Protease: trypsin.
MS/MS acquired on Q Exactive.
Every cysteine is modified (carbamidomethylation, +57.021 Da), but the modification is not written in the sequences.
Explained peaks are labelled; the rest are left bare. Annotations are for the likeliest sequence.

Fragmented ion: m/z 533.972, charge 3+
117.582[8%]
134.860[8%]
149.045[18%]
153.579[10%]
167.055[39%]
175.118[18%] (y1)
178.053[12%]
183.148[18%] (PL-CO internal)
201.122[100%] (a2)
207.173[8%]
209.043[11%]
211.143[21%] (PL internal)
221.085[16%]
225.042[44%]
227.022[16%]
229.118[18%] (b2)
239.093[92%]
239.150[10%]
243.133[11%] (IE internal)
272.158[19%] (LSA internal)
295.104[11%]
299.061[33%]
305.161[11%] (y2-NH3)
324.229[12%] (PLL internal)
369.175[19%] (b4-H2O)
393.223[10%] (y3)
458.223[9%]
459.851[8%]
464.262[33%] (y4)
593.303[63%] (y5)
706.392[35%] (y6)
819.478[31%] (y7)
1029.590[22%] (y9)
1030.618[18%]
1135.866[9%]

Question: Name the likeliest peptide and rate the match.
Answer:
1) DLSALAPLLIEAAFR (prob. 99%)

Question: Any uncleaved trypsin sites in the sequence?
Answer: No missed cleavages.

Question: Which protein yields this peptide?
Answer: DUF4136 domain-containing protein (NITMOv2_0893, A0A0K2G8P2), residues 172 to 186.

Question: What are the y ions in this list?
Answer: y1, y3, y4, y5, y6, y7 and y9.